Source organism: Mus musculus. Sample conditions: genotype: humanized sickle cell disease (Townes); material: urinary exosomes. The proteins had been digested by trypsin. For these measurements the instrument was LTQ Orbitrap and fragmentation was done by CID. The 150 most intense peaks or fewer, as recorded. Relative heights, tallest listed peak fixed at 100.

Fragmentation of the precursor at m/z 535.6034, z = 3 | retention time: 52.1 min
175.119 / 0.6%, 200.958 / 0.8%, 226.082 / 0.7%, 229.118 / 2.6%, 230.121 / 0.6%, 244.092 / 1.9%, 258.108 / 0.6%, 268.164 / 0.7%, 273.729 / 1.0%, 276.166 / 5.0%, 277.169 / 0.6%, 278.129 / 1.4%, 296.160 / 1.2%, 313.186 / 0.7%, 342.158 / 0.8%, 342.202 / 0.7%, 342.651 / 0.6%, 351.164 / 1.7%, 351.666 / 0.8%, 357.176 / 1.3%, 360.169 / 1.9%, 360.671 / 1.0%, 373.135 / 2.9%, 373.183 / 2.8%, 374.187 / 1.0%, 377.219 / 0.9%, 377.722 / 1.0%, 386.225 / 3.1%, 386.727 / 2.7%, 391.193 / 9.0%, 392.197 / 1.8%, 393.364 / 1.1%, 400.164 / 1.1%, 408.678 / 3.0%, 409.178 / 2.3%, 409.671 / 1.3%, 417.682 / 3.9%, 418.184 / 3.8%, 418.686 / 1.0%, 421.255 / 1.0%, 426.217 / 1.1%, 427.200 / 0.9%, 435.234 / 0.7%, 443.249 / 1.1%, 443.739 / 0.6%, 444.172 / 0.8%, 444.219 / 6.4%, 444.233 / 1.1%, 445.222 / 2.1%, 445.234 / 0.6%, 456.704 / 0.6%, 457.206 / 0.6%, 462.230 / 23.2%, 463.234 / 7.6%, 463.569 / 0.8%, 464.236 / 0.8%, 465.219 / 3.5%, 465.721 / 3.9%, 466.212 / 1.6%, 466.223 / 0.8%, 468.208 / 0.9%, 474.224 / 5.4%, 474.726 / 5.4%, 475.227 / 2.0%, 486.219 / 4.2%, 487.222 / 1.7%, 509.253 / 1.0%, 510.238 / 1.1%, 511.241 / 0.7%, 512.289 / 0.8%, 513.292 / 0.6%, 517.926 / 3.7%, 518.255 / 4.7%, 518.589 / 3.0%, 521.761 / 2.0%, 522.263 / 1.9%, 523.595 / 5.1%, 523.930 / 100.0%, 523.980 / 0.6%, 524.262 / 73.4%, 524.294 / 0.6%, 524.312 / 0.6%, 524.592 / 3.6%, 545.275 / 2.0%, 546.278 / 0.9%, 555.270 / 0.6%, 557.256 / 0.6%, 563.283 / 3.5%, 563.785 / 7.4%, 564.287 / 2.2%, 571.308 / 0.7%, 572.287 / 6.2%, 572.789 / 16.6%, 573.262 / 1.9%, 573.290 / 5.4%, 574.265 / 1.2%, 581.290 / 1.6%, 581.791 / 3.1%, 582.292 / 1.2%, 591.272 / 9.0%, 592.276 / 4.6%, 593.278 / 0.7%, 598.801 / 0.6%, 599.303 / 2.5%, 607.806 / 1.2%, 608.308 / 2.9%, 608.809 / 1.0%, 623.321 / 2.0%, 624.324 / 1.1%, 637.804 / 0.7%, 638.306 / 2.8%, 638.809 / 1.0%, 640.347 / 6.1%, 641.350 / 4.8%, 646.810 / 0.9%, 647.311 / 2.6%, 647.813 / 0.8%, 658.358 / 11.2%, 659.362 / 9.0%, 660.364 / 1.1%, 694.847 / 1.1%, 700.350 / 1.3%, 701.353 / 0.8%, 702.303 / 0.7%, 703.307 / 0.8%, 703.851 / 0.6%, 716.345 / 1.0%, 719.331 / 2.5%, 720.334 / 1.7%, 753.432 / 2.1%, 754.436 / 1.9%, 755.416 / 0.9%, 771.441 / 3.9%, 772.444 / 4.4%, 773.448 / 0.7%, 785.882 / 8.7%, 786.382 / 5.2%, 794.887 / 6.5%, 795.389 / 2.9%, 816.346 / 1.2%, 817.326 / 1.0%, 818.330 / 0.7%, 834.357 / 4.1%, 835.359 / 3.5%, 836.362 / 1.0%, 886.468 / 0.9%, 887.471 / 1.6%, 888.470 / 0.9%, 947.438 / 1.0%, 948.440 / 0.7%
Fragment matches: 175.119: y1 | 276.166: y2 | 391.193: y3 | 462.230: y4 | 591.272: y5 | 719.331: y6 | 360.169: y6^2 | 834.357: y7 | 417.682: y7^2 | 947.438: y8 | 474.224: y8^2 | 581.290: y10^2 | 646.810: y11^2 | 313.186: b3 | 545.275: b5 | 658.358: b6 | 771.441: b7 | 886.468: b8 | 373.183: y3-18 | 444.219: y4-18 | 573.262: y5-18 | 702.303: y6-17 | 351.164: y6-18^2 | 816.346: y7-18 | 817.326: y7-17 | 408.678: y7-18^2 | 465.219: y8-18^2 | 521.761: y9-18^2 | 572.287: y10-18^2 | 637.804: y11-18^2 | 296.160: b3-17 | 426.217: b4-18 | 427.200: b4-17 | 640.347: b6-18 | 753.432: b7-18 | 229.118: internal LD | 244.092: internal DQ | 258.108: internal QE | 342.202: internal ILD | 357.176: internal LDQ | 373.135: internal DQE | 443.249: internal TILD | 444.172: internal DQEA | 486.219: internal LDQE | 230.121: internal LD iso1 | 277.169: y2 iso1 | 351.666: y6-18^2 iso1 | 360.671: y6^2 iso1 | 374.187: y3-18 iso1 | 392.197: y3 iso1 | 409.178: y7-18^2 iso1 | 418.184: y7^2 iso1 | 418.686: y7^2 iso2 | 445.222: y4-18 iso1 | 463.234: y4 iso1 | 464.236: y4 iso2 | 465.721: y8-18^2 iso1 | 466.223: y8-18^2 iso2 | 474.726: y8^2 iso1 | 475.227: y8^2 iso2 | 487.222: internal LDQE iso1 | 522.263: y9-18^2 iso1 | 546.278: b5 iso1 | 574.265: y5-18 iso1 | 592.276: y5 iso1 | 593.278: y5 iso2 | 641.350: b6-18 iso1 | 659.362: b6 iso1 | 660.364: b6 iso2 | 720.334: y6 iso1 | 754.436: b7-18 iso1 | 818.330: y7-17 iso1 | 835.359: y7 iso1 | 836.362: y7 iso2 | 948.440: y8 iso1
Interpretation: QAIMTILDQEADTR [confident, 99%]
Chemical formula: C66H113N19O25S; Calculated mass: 1603.7876 Da; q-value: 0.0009; Protein: Meprin A subunit alpha (Mep1a, P28825); Location: 506-519; Protein's organism: Mus musculus; Neutral mass: 1603.788 Da; Order taken from the database: Q1-I3